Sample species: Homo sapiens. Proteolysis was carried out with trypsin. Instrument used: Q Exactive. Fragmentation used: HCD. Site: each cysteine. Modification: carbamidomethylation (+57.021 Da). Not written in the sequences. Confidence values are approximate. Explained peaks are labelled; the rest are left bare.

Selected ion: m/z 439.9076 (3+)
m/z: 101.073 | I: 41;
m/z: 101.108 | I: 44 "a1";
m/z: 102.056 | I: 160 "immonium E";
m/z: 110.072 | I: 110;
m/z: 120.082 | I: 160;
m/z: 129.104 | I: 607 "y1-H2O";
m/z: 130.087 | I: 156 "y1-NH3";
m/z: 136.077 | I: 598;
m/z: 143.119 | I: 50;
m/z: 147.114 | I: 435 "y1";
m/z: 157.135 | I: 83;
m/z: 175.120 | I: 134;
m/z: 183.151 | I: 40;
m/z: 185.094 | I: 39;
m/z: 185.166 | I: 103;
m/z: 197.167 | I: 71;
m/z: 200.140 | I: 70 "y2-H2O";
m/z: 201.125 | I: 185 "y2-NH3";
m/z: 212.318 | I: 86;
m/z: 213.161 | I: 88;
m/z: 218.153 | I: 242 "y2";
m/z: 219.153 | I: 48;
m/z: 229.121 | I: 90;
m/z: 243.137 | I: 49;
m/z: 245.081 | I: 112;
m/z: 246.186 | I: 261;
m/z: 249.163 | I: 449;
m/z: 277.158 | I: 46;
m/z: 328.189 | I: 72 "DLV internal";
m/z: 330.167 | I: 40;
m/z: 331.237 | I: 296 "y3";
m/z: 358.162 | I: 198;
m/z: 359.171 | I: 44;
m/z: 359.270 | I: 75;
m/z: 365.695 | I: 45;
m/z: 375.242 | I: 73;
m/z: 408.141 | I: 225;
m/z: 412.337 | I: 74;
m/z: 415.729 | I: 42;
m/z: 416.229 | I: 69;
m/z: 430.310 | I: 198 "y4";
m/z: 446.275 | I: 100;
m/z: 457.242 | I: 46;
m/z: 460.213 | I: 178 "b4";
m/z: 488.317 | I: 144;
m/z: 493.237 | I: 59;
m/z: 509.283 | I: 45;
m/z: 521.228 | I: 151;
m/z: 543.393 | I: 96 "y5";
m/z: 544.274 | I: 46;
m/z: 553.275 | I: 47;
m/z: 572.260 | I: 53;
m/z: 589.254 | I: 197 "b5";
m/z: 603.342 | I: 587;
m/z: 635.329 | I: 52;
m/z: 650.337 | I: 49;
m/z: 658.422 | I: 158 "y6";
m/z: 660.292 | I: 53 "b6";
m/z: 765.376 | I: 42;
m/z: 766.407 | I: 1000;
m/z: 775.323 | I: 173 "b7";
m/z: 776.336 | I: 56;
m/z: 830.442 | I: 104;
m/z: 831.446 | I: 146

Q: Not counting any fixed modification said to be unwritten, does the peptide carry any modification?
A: The answer is no.

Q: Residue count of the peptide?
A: Residue count: 12.

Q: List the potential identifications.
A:
* KDTDEADLVLAK 99%